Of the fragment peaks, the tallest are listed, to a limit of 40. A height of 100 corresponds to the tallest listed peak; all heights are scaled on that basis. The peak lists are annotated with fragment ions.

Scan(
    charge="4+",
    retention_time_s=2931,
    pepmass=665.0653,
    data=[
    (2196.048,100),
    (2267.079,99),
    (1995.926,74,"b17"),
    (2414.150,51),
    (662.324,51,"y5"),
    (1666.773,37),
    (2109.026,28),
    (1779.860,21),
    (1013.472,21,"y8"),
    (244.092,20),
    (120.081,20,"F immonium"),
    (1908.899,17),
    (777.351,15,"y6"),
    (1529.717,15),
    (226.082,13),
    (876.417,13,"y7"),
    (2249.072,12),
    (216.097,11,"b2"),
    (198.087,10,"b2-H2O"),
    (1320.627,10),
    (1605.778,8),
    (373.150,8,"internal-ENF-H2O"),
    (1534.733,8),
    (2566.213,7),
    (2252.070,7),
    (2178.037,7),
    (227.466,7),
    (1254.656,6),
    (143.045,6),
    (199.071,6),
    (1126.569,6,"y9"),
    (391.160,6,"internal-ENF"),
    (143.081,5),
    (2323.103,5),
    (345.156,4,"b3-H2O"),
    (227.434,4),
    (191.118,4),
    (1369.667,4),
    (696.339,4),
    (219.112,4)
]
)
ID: (cam)-GTFASLSELHC(cam)DRLHVDPENFR 35%
Precursor neutral mass: 2656.232 Da

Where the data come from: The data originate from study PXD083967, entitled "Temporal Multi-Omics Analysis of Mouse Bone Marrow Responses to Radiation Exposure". Material from Mus musculus was analysed. Proteolysis was carried out with trypsin.